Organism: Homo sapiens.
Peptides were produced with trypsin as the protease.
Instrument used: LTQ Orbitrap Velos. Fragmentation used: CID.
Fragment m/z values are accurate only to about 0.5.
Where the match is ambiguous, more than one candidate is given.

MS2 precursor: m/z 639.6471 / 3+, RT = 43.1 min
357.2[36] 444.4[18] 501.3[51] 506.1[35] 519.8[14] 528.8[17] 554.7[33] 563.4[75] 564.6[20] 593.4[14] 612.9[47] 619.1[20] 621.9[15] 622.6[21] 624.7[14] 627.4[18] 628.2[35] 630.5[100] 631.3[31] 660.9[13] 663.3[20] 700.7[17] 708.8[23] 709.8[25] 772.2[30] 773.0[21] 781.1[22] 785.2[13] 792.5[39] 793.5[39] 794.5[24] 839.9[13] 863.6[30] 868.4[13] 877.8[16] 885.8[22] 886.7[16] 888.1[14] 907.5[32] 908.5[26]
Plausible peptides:
1. LHIVEAEAM(ox)NYEGSPIK [confident]
Error: -8.1 ppm
Matched intensity: 41%
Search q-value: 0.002
Protein match: Nucleophosmin (NPM1, P06748)
Protein positions: 57-73
Peak identities:
357.2[36] [y3] 444.4[18] [y4] 501.3[51] [y5] 506.1[35] [b9 2+] 519.8[14] [none] 528.8[17] [none] 554.7[33] [none] 563.4[75] [none] 564.6[20] [none] 593.4[14] [none] 612.9[47] [none] 619.1[20] [none] 621.9[15] [none] 622.6[21] [none] 624.7[14] [none] 627.4[18] [none] 628.2[35] [y11 2+] 630.5[100] [y6] 631.3[31] [none] 660.9[13] [none] 663.3[20] [y12 2+ or b6] 700.7[17] [none] 708.8[23] [b12 2+] 709.8[25] [none] 772.2[30] [none] 773.0[21] [none] 781.1[22] [b14 2+] 785.2[13] [none] 792.5[39] [b7] 793.5[39] [none] 794.5[24] [none] 839.9[13] [none] 863.6[30] [b8] 868.4[13] [none] 877.8[16] [none] 885.8[22] [none] 886.7[16] [none] 888.1[14] [none] 907.5[32] [y8] 908.5[26] [none]